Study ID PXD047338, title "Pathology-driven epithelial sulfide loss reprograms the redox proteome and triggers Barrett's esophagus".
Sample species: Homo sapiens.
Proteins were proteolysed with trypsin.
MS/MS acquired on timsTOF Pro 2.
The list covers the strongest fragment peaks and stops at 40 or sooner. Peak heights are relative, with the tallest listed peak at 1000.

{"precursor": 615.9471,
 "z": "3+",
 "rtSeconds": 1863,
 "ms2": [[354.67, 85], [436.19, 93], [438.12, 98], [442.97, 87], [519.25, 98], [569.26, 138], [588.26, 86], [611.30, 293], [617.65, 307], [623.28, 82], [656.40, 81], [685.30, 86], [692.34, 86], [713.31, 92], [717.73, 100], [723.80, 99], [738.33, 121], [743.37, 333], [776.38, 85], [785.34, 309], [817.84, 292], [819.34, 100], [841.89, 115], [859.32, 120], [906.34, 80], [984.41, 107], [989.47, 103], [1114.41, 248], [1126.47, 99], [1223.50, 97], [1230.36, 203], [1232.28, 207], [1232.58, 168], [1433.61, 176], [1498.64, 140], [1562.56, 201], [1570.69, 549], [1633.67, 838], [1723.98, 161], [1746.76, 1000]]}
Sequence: VLSEM[Oxidation]REQYEAM[Oxidation]AEK
Chance of being right: 0.90
Modifications: oxidation on M5 and oxidation on M12
Theoretical neutral mass: 1844.8285 Da
Precursor error: -4.9 ppm
Matched intensity: 32%
Precursor neutral mass: 1844.819 Da
Order taken from the database: S3-Q8, Y9-A13, E14-K15
Ion assignments: 989.47: b8, 1570.69: b13, 1633.67: y13, 1746.76: y14